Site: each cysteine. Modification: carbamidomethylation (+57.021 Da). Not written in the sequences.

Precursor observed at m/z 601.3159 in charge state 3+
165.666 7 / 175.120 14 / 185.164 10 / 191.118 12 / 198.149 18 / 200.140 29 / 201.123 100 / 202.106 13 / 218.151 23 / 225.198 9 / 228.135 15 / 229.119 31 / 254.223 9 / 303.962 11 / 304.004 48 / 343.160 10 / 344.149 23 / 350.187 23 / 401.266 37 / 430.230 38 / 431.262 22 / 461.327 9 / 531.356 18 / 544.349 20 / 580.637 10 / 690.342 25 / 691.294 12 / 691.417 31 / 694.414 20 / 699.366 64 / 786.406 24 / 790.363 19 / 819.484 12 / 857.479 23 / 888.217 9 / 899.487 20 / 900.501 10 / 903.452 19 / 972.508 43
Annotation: 200.14 = y2-18, 201.12 = y2-17, 218.15 = y2, 350.19 = y7(2+), 430.23 = y4, 691.29 = b7, 699.37 = y7, 786.41 = y8, 790.36 = b8, 899.49 = y9, 903.45 = b9
First choice: ASGQAFEVILSPTAPDAK 0.90
Elemental formula: C80H128N20O27; Monoisotopic mass: 1800.9258 Da; Mass error: +0.1 ppm; Matched intensity: 42%; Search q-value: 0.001; Species: Danio rerio; Order not fixed by the main ion series: A1-E7, P12-A14, P15-D16, A17-K18

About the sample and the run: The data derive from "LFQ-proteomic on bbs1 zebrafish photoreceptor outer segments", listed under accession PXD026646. The sample was taken from Danio rerio. Recorded for this sample: material: photoreceptor outer segments (retina); genotype: wild type sibling; time: adult, 5 months; extract: sucrose gradient enriched outer segments. Digestion: trypsin. Fragment spectra were generated by HCD and measured on Q Exactive HF.